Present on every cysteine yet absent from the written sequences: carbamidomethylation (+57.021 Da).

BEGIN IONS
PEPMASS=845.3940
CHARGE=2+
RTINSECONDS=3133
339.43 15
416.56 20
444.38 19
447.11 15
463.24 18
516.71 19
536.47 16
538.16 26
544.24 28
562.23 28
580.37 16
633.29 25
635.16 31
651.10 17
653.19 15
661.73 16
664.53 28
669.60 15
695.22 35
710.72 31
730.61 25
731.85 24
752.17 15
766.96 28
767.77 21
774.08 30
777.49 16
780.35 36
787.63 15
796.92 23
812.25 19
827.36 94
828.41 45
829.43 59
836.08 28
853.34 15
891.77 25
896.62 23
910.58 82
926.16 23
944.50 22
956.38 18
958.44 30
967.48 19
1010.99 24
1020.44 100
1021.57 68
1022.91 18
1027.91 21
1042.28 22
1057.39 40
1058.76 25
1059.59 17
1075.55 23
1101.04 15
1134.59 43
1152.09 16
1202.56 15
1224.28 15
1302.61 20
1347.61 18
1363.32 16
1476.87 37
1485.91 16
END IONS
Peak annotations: no ion series assigned
Call: no confident match
Observed mass: 1688.773 Da

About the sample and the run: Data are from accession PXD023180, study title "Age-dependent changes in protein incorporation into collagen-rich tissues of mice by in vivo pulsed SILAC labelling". The sample was obtained from Mus musculus. Enzymatic digestion was performed using trypsin. Peptides were fragmented with CID. Fragment m/z values are accurate only to about 0.5.